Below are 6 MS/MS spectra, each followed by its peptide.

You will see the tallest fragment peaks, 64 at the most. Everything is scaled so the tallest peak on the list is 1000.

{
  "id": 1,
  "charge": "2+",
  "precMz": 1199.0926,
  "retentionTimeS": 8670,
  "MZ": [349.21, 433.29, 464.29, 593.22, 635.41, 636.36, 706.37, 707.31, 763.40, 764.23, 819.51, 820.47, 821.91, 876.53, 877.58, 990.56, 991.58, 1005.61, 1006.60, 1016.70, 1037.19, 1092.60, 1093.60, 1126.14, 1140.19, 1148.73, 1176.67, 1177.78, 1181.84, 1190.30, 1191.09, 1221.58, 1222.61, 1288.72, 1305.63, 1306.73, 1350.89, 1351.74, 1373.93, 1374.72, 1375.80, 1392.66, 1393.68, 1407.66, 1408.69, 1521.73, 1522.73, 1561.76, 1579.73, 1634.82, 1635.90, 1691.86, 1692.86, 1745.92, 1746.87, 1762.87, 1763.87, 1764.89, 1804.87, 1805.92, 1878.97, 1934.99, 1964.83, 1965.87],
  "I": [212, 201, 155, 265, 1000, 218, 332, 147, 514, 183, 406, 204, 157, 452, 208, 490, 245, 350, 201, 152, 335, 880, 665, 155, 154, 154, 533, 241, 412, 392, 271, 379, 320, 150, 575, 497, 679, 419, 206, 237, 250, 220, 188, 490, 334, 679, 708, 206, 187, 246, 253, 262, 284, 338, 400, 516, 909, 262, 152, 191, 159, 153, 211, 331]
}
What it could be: {"(+304.21)-QSDQINWESWLLEDSSR": "near certain"}
Explained intensity: 73%
Peak assignments: 349.21 y3 +SSR, 464.29 y4 +D, 593.22 y5 +E, 706.37 y6 +L, 819.51 y7 +L, 1005.61 y8 +W, 1092.60 y9 +S, 1221.58 y10 +E, 1407.66 y11 +W, 1521.73 y12 +N, 1634.82 y13 +I, 1762.87 y14 +Q, 1964.83 y16 +SD, 433.29 b1 +(+304.21)-Q, 635.41 b3 +SD, 763.40 b4 +Q, 876.53 b5 +I, 990.56 b6 +N, 1176.67 b7 +W, 1305.63 b8 +E, 1392.66 b9 +S, 1691.86 b11 +WL, 1804.87 b12 +L, 1288.72 b8-NH3, 1374.72 b9-H2O, 1561.76 b10-NH3, 1148.73 a7, 1190.30 precursor-H2O^2, 636.36 b3 iso1, 707.31 y6 iso1, 764.23 b4 iso1, 820.47 y7 iso1, 877.58 b5 iso1, 991.58 b6 iso1, 1006.60 y8 iso1, 1093.60 y9 iso1, 1177.78 b7 iso1, 1222.61 y10 iso1, 1306.73 b8 iso1, 1393.68 b9 iso1, 1408.69 y11 iso1, 1522.73 y12 iso1, 1635.90 y13 iso1, 1692.86 b11 iso1, 1805.92 b12 iso1

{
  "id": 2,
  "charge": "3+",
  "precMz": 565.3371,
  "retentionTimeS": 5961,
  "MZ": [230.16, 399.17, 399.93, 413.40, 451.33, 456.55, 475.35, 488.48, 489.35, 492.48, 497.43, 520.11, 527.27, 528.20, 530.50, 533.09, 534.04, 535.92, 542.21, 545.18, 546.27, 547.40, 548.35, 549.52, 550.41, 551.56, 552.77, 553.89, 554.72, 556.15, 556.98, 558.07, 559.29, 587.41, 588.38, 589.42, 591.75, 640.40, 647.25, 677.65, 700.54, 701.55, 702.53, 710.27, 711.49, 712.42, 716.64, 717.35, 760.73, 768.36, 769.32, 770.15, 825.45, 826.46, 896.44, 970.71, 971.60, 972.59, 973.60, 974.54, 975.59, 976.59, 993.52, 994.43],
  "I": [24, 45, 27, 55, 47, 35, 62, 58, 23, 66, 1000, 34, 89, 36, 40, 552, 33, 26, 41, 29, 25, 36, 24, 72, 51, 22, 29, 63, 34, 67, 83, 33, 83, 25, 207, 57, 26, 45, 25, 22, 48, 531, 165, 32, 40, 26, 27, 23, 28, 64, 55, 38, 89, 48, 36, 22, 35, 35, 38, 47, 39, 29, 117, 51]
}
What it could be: {"(+304.21)-VALLPAGGALQHSR": "near certain"}
Explained intensity: 56%
Peak assignments: 399.17 y3 +HSR, 527.27 y4 +Q, 640.40 y5 +L, 768.36 y7 +GA, 825.45 y8 +G, 896.44 y9 +A, 993.52 y10 +P, 497.43 y10^2, 553.89 y11^2 +L, 475.35 b2 +(+304.21)-VA, 588.38 b3 +L, 701.55 b4 +L, 559.29 precursor-H2O^3, 528.20 y4 iso1, 589.42 b3 iso1, 702.53 b4 iso1, 826.46 y8 iso1, 994.43 y10 iso1

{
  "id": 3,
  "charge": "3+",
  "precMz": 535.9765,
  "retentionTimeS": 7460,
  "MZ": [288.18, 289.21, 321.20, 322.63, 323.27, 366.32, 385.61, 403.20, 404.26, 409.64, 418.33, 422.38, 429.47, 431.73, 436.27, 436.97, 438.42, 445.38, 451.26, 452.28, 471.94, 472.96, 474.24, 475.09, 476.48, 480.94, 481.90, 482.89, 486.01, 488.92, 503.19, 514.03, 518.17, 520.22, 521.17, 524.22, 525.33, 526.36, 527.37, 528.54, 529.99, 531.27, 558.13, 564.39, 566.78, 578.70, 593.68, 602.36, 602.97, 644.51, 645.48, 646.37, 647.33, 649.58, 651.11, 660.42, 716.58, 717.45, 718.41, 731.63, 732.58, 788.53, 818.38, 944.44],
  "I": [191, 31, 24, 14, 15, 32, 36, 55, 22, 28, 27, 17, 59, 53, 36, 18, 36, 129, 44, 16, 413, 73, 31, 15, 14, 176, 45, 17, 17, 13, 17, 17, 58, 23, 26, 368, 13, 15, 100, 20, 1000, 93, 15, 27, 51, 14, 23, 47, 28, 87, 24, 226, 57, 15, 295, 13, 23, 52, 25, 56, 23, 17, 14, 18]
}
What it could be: {"(+304.21)-LLLSGTADGADLR": "near certain"}
Explained intensity: 68%
Peak assignments: 288.18 y2 +LR, 403.20 y3 +D, 474.24 y4 +A, 531.27 y5 +G, 646.37 y6 +D, 717.45 y7 +A, 818.38 y8 +T, 409.64 y8^2, 438.42 y9^2 +G, 418.33 b1 +(+304.21)-L, 644.51 b3 +LL, 731.63 b4 +S, 445.38 b6^2 +GT, 480.94 b7^2 +A, 602.36 b10^2 +DGA, 716.58 b12^2 +DL, 471.94 b7-H2O^2, 651.11 b11-H2O^2, 529.99 precursor-H2O^3, 645.48 b3 iso1, 647.33 y6 iso1, 718.41 y7 iso1, 732.58 b4 iso1

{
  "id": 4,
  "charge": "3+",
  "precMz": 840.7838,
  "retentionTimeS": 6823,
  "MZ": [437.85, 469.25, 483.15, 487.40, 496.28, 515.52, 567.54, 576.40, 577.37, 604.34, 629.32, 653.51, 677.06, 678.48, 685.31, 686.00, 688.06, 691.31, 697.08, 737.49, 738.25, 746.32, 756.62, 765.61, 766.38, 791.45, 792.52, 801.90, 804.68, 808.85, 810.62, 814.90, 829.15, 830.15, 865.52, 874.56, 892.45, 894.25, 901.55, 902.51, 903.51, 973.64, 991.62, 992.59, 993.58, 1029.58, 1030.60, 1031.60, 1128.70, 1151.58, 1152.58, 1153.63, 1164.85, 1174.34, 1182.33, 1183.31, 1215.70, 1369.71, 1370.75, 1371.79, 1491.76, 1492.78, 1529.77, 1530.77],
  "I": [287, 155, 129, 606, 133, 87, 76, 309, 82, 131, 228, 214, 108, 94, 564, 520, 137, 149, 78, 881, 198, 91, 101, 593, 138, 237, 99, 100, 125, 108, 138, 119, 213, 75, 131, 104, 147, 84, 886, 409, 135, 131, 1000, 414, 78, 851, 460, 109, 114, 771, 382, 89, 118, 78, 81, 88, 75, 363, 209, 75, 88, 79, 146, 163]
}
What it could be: {"(+304.21)-GSQTLTVC(+57.02)PGSVQPLSSQTLR": "near certain"}
Explained intensity: 73%
Peak assignments: 604.34 y5, 691.31 y6 +S, 901.55 y8 +PL, 1029.58 y9 +Q, 515.52 y9^2, 1128.70 y10 +V, 1215.70 y11 +S, 1369.71 y13 +PG, 685.31 y13^2, 1529.77 y14 +C(+57.02), 765.61 y14^2, 814.90 y15^2 +V, 865.52 y16^2 +T, 678.48 b4, 791.45 b5 +L, 892.45 b6 +T, 991.62 b7 +V, 496.28 b7^2, 1151.58 b8 +C(+57.02), 576.40 b8^2, 653.51 b10^2 +PG, 697.08 b11^2 +S, 1491.76 b12 +V, 746.32 b12^2, 810.62 b13^2 +Q, 874.56 b6-H2O, 973.64 b7-H2O, 688.06 b11-H2O^2, 737.49 b12-H2O^2, 1164.85 b20-H2O^2, 792.52 b5 iso1, 902.51 y8 iso1, 992.59 b7 iso1, 1030.60 y9 iso1, 1152.58 b8 iso1, 1370.75 y13 iso1, 1492.78 b12 iso1, 1530.77 y14 iso1

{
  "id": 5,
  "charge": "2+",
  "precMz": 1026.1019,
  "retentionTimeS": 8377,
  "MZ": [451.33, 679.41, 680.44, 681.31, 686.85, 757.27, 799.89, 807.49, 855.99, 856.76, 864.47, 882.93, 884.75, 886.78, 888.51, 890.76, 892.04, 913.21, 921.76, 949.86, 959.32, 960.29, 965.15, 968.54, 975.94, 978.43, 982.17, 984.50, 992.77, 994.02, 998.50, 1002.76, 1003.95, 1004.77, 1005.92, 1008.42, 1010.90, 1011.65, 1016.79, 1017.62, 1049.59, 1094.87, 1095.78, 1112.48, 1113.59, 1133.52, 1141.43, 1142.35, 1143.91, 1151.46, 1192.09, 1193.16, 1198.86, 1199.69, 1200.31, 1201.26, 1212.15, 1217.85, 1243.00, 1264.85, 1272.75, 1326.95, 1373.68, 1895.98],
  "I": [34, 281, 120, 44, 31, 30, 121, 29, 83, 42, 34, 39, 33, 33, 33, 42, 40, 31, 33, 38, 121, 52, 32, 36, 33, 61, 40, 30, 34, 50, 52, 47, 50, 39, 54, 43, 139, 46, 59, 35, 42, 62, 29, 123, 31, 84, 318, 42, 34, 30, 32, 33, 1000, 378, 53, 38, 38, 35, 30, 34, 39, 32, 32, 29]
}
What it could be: {"(+304.21)-VEILENEIVQEK(+304.21)": "very likely"}
Explained intensity: 4%
Peak assignments: 451.33 y1 +K(+304.21), 807.49 y4 +VQE, 1049.59 y6 +EI, 888.51 b5, 1002.76 b6 +N, 984.50 b6-H2O

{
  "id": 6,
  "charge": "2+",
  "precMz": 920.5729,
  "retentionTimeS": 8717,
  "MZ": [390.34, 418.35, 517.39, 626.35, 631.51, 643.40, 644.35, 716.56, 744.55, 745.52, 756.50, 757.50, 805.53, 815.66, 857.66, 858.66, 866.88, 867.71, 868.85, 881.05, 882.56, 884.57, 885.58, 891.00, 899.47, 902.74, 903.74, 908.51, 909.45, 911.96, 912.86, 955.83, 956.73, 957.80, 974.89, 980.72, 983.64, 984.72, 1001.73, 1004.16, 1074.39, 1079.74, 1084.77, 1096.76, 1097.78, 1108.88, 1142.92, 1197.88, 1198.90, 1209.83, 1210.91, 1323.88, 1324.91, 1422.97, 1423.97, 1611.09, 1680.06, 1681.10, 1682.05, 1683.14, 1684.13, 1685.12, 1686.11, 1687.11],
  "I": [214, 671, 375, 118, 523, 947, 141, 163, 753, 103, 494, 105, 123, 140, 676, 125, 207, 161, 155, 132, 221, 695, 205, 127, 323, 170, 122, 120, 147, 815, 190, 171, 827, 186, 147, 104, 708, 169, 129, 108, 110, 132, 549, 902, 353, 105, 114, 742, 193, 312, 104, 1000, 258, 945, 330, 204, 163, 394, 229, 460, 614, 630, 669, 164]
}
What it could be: {"(+304.21)-LVNILVQLPLSGNR": "near certain"}
Explained intensity: 68%
Peak assignments: 643.40 y6, 756.50 y7 +L, 884.57 y8 +Q, 983.64 y9 +V, 1096.76 y10 +L, 1209.83 y11 +I, 1323.88 y12 +N, 1422.97 y13 +V, 418.35 b1 +(+304.21)-L, 517.39 b2 +V, 631.51 b3 +N, 744.55 b4 +I, 857.66 b5 +L, 956.73 b6 +V, 1084.77 b7 +Q, 1197.88 b8 +L, 626.35 y6-NH3, 1079.74 y10-NH3, 390.34 a1, 716.56 a4, 911.96 precursor-H2O^2, 644.35 y6 iso1, 745.52 b4 iso1, 757.50 y7 iso1, 858.66 b5 iso1, 885.58 y8 iso1, 957.80 b6 iso1, 984.72 y9 iso1, 1097.78 y10 iso1, 1198.90 b8 iso1, 1210.91 y11 iso1, 1324.91 y12 iso1, 1423.97 y13 iso1

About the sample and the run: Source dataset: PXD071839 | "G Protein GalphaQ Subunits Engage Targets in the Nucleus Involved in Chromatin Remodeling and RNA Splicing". The sample material stems from Homo sapiens. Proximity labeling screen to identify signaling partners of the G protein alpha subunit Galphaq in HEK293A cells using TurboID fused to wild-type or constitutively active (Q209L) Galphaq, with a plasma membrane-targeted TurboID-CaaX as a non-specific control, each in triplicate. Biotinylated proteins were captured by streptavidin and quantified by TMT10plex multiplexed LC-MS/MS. Experimental condition: strain: HEK293A; material: cells; extract: streptavidin pulldown of biotinylated proteins; multiplexed conditions: Galphaq(Q209L)-TurboID, Galphaq(wild type)-TurboID, TurboID-CaaX control. The enzyme used for digestion was trypsin. Data were collected with CID fragmentation on Orbitrap Fusion. The fragment scans are low resolution (about ±0.5 m/z).